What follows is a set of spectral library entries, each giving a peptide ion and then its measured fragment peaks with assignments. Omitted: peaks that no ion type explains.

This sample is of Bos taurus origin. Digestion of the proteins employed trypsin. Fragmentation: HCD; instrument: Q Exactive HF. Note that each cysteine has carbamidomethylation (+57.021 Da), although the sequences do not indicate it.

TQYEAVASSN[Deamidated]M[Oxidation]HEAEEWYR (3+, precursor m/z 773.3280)
175.119:11 "y1"
212.102:8 "b2-H2O"
230.113:100 "b2"
293.113:15 "internal-YE"
338.182:5 "y2"
364.150:21 "internal-YEA"
393.177:18 "b3"
522.220:6 "b4"
524.260:9 "y3"
633.761:7 "y9++"
653.302:10 "y4"
691.275:7 "y10++"
734.797:9 "y11++"
778.314:20 "y12++"
781.825:18 "y13-CH4SO++"
804.821:6 "y13-H2O++"
813.828:42 "y13++"
831.367:9 "y14-CH4SO++"
853.381:16 "y6"
863.366:20 "y14++"
866.879:11 "y15-CH4SO++"
898.883:24 "y15++"
931.407:7 "y16-CH4SO++"
954.404:6 "y16-H2O++"
954.905:8 "y16-NH3++"
963.410:21 "y16++"
982.428:11 "y7"
1036.428:7 "y17-NH3++"
1044.936:50 "y17++"
1119.488:11 "y8"
1381.547:5 "y10"
1555.617:8 "y12"
1626.647:8 "y13"
Estimated probability: 99%

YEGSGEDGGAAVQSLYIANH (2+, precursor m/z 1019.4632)
156.077:80 "y1"
265.118:44 "a2"
270.120:61 "y2"
293.114:44 "b2"
331.126:17 "internal-EGSG"
341.156:100 "y3"
350.137:19 "b3"
454.242:61 "y4"
617.304:95 "y5"
623.239:19 "b6"
730.391:19 "y6"
738.251:21 "b7"
817.420:58 "y7"
928.452:71 "y8-NH3"
945.478:75 "y8"
1027.515:28 "y9-NH3"
1044.543:62 "y9"
1115.578:92 "y10"
1186.626:26 "y11"
1243.623:33 "y12"
1300.657:48 "y13"
1415.686:28 "y14"
1416.691:30 "y14 M+1"
Estimated probability: 99%

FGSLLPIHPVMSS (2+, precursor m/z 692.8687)
193.080:13 "y2"
205.097:21 "b2"
240.135:11 "internal-GSL-H2O"
258.144:19 "internal-GSL"
274.118:20 "b3-H2O"
292.130:33 "b3"
348.200:32 "internal-PIH"
371.229:9 "internal-GSLL"
377.216:17 "a4"
387.201:23 "b4-H2O"
405.213:21 "b4"
490.304:17 "a5"
500.287:16 "b5-H2O"
518.300:8 "b5"
520.237:14 "y5"
639.295:9 "y6-H2O"
657.300:16 "y6"
867.439:100 "y8"
980.518:31 "y9"
Estimated probability: 99%

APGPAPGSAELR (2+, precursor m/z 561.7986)
141.102:34 "a2"
169.097:23 "b2"
175.119:74 "y1"
226.119:19 "b3"
288.201:27 "y2"
323.171:23 "b4"
365.198:52 "y7++"
517.269:17 "y11-H2O++"
526.279:66 "y11++"
729.387:100 "y7"
800.422:20 "y8"
897.472:15 "y9"
954.493:50 "y10"
Estimated probability: 99%

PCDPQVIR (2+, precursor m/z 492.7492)
158.092:2 "y1-NH3"
175.119:18 "y1"
226.118:2 "internal-PQ"
230.096:18 "a2"
258.090:18 "b2"
276.064:5 "internal-CD"
288.204:7 "y2"
306.696:2 "y5++"
325.187:2 "internal-PQV"
373.118:21 "b3"
387.272:3 "y3"
444.223:2 "y7++"
515.333:3 "y4"
595.357:2 "y5-NH3"
612.383:100 "y5"
697.298:2 "b6"
727.410:27 "y6"
887.440:41 "y7"
Estimated probability: 99%